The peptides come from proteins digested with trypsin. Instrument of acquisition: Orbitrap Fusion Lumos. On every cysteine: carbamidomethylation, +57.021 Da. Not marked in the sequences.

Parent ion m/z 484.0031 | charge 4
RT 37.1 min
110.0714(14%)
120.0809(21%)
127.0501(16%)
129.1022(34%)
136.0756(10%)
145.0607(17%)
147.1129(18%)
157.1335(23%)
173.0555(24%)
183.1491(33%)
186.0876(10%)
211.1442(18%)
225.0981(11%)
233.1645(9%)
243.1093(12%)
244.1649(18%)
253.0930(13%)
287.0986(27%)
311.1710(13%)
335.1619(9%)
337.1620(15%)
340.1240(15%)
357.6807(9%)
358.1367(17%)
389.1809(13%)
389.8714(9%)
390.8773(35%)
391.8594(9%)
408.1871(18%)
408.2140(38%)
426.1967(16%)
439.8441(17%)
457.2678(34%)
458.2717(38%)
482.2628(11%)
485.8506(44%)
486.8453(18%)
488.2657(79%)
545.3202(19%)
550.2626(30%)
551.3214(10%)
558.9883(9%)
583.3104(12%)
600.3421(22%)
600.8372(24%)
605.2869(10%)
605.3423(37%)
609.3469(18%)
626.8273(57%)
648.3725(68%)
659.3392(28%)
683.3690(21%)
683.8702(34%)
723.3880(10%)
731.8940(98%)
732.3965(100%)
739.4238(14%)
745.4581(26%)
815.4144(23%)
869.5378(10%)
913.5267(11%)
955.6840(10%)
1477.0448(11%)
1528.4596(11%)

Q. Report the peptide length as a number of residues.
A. It has 17 residues.

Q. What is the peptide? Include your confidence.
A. DGNAIPLSHDHKPYQLK
Assignment confidence: 0.99
Alternative assignments: none

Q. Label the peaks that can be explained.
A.
imm H	110.0714
y1-H2O	129.1022
imm Y	136.0756
a2	145.0607
y1	147.1129
b2	173.0555
internal GNA	243.1093
b3	287.0986
b4-H2O	340.1240
b4	358.1367
internal PYQ	389.1809
y7(2+)	457.2678
y12(3+)	488.2657
b6-H2O	550.2626
y4	551.3214
y9(2+)	583.3104
y10(2+)	626.8273
y5	648.3725
y11(2+)	683.3690
y11(2+)+i	683.8702
y12-NH3(2+)	723.3880
y12(2+)	731.8940
y12(2+)+i	732.3965
y7	913.5267

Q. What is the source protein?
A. Protein phosphatase 1L (PPM1L, Q5SGD2), residues 221 to 237.

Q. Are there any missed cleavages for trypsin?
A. The peptide contains none.

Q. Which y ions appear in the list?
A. y1, y4, y5, y7, y9, y10, y11 and y12.

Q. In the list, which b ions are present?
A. b2, b3 and b4.